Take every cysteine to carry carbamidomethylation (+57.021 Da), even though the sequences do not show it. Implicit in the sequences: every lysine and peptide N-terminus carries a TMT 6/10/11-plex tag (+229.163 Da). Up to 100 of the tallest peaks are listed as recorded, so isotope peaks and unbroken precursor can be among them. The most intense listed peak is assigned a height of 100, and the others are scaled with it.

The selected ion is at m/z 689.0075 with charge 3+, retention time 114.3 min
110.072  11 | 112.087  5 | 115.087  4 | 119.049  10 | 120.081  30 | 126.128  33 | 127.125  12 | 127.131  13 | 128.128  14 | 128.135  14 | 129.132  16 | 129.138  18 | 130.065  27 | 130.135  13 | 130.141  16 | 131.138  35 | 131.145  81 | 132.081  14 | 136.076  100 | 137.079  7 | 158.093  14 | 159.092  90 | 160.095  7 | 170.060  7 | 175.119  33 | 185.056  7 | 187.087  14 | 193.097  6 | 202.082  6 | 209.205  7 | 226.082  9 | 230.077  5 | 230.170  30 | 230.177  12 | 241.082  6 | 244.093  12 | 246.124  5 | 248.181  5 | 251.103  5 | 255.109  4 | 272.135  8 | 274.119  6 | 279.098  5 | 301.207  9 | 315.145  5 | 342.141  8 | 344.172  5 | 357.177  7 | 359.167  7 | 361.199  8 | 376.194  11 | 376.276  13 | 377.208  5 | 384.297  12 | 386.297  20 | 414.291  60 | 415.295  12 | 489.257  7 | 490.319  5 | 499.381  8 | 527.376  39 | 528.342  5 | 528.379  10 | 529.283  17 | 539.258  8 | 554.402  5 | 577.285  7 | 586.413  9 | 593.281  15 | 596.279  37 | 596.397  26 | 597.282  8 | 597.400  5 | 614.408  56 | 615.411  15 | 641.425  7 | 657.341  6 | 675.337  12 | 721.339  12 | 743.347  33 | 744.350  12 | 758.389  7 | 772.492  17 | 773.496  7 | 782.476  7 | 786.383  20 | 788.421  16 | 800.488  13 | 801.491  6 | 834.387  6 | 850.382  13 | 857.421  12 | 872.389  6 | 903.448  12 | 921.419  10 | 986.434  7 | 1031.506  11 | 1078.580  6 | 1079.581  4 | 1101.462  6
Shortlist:
  M[Oxidation]TDQEAIQDLWQWR (99%)
Modified residues: oxidation on M1
Molecular formula: C88[13C]4H138N23[15N]O28S
Calculated mass: 2063.9938 Da
Precursor mass error: +3.3 ppm
Explained intensity: 42%
Bond coverage: 12 of 13
Species: Homo sapiens
Neutral mass: 2064.001 Da
Stretches of unproven order: T2-D3
Fragment matches: 175.119 y1, 361.199 y2, 489.257 y3, 675.337 y4, 788.421 y5, 903.448 y6, 1031.506 y7, 377.208 b1, 593.281 b3, 721.339 b4, 850.382 b5, 921.419 b6, 158.093 y1-17, 344.172 y2-17, 529.283 b3-64, 657.341 b4-64, 786.383 b5-64, 857.421 b6-64, 357.177 int IQD, 112.087 imm R-17, 159.092 imm W, 230.170 tag ion, 126.128 tag reporter, 127.125 tag reporter, 127.131 tag reporter, 128.128 tag reporter, 128.135 tag reporter, 129.132 tag reporter, 129.138 tag reporter, 130.135 tag reporter, 130.141 tag reporter, 131.138 tag reporter, 131.145 tag reporter, 160.095 imm W M+1

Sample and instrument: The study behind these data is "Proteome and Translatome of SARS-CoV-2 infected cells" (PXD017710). Taxon: Homo sapiens. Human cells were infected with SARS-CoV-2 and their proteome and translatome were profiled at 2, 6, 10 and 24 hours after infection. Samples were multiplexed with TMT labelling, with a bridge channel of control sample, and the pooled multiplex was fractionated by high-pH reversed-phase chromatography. Recorded for this sample: run type: fraction series; material: cells; fraction: 5. The peptides result from digestion with trypsin. The measurements used Q Exactive HF as the mass spectrometer and HCD for fragmentation.